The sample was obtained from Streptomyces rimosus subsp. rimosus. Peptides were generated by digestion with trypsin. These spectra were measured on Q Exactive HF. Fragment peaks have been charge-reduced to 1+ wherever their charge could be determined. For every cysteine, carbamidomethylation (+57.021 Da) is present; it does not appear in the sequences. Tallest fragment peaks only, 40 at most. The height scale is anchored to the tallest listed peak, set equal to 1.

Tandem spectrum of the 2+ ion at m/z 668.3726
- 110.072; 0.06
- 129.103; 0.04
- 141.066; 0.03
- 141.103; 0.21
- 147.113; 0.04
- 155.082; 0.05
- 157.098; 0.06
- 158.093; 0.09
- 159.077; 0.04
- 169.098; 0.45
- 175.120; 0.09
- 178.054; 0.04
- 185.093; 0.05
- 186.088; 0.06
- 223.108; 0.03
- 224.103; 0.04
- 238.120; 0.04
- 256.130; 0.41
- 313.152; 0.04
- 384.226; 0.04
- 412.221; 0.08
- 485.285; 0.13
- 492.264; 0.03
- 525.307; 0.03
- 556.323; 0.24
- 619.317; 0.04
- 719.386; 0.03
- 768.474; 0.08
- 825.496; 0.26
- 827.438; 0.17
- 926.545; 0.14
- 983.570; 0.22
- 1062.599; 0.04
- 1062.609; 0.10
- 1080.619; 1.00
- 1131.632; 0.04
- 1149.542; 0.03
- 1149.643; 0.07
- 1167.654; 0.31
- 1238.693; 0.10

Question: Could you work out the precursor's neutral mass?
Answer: It comes to 1334.731 Da, via (m/z − 1.00728) × 2.

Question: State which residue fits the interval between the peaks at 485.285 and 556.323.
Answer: The match is alanine (A): gap 71.038, residue mass 71.037.

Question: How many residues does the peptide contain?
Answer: Residue count: 15.

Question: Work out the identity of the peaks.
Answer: y1+ +R at 175.120, y5+ at 485.285, y6+ +A at 556.323, y8+ +VI at 768.474, y9+ +G at 825.496, y10+ +T at 926.545, y11+ +G at 983.570, y12+ +P at 1080.619, y13+ +S at 1167.654, y14+ +A at 1238.693, b2+ +PA at 169.098, b3+ +S at 256.130, y1-NH3+ at 158.093, y12-H2O+ at 1062.609, y13-H2O+ at 1149.643, b3-H2O+ at 238.120, a2+ at 141.103, int(GV-CO) at 129.103, int(AS-H2O) at 141.066, int(PG) at 155.082, int(GV) at 157.098, int(AS) at 159.077, int(SP) at 185.093, int(AGG) at 186.088, int(ASPG) at 313.152, int(PGTGV) at 412.221, int(PGTGVI) at 525.307

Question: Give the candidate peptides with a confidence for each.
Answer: PASPGTGVIAGGPVR
Estimated probability: 0.99
Close rivals: none